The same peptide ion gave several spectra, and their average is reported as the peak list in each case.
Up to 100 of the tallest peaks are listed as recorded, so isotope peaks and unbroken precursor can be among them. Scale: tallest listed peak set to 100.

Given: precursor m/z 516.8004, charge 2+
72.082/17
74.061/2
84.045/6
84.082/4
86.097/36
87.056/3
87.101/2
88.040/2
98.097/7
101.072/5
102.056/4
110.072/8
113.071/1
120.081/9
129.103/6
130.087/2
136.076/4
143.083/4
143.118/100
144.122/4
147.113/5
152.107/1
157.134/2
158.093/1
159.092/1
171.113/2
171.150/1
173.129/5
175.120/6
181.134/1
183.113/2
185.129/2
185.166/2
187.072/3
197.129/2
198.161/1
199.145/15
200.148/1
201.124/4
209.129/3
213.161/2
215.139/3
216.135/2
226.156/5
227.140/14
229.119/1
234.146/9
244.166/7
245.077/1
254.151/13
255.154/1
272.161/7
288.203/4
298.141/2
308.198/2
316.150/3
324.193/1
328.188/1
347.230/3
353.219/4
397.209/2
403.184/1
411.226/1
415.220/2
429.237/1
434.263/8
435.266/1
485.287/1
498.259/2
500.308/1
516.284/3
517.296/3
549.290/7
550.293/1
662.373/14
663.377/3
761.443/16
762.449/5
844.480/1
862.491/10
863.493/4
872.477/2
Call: (cam)-LTVLDSLSK
Posterior probability: 99%
Molecular formula: C45H81N11O16
Monoisotopic mass: 1031.5863 Da
Share of listed intensity explained: 71%
Protein: Phosphoglycerate kinase (pgk, P0A799)
Taxon: Escherichia coli
Order not fixed by the main ion series: none
Peak annotations:
m/z 143.118: a1
m/z 86.097: immonium L/I
m/z 72.082: immonium V
m/z 761.443: y7
m/z 662.373: y6
m/z 254.151: b2-H2O
m/z 862.491: y8
m/z 234.146: y2
m/z 434.263: y4
m/z 549.290: y5
m/z 244.166: a2
m/z 272.161: b2
m/z 129.103: y1-H2O
m/z 762.449: y7 iso1
m/z 173.129: int. TV-CO
m/z 147.113: y1
m/z 144.122: a1 iso1
m/z 201.124: int. TV
m/z 353.219: b3-H2O
m/z 863.493: y8 iso1
m/z 84.082: immonium K-NH3
m/z 663.377: y6 iso1
m/z 347.230: y3
m/z 316.150: int. LDS
m/z 130.087: y1-NH3
m/z 74.061: immonium T
m/z 298.141: int. LDS-H2O
m/z 415.220: int. VLDS
m/z 87.101: immonium L/I iso1
m/z 185.166: int. VL-CO
m/z 213.161: int. VL
m/z 183.113: int. TV-H2O
m/z 88.040: immonium D
m/z 216.135: y2-H2O
m/z 171.113: b1
m/z 229.119: int. LD
m/z 435.266: y4 iso1
m/z 429.237: int. TVLD
m/z 550.293: y5 iso1
m/z 328.188: int. VLD
m/z 403.184: int. DSLS
m/z 844.480: y8-H2O
m/z 255.154: b2-H2O iso1

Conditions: The biological material was derived from Escherichia coli. Fragmentation used: HCD.